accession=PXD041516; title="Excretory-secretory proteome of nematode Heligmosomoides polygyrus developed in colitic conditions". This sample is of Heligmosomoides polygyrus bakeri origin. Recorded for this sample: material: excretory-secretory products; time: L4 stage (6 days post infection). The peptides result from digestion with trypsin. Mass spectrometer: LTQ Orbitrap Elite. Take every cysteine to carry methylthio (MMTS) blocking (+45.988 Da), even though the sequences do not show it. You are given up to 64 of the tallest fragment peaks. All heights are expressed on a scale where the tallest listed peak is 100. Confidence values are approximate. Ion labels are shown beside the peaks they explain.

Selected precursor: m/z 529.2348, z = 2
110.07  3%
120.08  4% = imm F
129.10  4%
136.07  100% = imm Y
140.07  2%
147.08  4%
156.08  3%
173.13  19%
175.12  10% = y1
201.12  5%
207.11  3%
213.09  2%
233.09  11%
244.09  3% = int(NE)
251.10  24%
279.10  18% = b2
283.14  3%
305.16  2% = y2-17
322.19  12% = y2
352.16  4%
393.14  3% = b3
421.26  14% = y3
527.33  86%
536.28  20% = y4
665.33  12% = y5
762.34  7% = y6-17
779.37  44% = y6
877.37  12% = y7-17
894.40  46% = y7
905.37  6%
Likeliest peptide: YDNEDVFR [99%]
Precursor mass error: +3.6 ppm | Backbone bonds with an ion: 7 of 7 | Taxon: Heligmosomoides polygyrus | Specificity: one end was not made by the enzyme | Order not fixed by the main ion series: none